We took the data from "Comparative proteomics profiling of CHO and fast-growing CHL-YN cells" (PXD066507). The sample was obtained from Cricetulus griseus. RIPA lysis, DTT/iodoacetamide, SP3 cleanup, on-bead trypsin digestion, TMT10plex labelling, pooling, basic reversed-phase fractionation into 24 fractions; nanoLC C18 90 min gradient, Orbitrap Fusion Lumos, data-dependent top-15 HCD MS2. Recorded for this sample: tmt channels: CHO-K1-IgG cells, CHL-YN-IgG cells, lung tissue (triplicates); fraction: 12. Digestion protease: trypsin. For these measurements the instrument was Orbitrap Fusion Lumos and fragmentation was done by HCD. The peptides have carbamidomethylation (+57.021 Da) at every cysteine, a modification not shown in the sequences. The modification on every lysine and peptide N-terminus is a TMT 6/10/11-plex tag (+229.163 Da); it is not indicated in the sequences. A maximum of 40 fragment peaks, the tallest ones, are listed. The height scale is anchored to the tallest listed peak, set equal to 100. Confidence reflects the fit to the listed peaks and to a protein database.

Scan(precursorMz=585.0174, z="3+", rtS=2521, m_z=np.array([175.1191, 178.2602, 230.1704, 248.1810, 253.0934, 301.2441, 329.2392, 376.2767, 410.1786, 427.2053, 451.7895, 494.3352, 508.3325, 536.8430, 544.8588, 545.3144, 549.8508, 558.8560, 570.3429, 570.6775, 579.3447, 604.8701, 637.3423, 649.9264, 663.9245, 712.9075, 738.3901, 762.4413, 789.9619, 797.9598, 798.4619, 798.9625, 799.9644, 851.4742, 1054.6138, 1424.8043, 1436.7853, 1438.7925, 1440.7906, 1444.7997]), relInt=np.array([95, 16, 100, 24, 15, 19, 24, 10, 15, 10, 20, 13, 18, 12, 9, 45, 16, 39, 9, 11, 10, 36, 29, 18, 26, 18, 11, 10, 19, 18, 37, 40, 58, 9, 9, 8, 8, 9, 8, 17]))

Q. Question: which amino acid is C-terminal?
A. Arginine (R)

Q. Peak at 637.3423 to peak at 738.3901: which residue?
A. The spacing of 101.0478 matches threonine (T), whose residue mass is 101.0477.

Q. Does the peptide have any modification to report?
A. No.

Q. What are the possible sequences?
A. VTDKLTPIHDR
Confidence: 99%

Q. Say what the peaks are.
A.
  175.12 y1
  427.21 y3
  637.34 y5
  738.39 y6
  851.47 y7
  604.87 y8^2
  1424.80 y10
  712.91 y10^2
  329.24 b1
  545.31 b3
  451.79 b4^2
  508.33 b5^2
  558.86 b6^2
  663.92 b8^2
  789.96 b10^2
  410.18 y3-NH3
  549.85 b6-H2O^2
  301.24 a1
  579.34 precursor-NH3^3
  253.09 internal HD
  230.17 whole tag

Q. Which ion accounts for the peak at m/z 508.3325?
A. Peak m/z 508.3325 -> b5^2: the first 5 residues (VTDKL), charge 2+.

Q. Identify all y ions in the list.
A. y1, y3, y5, y6, y7, y8 and y10.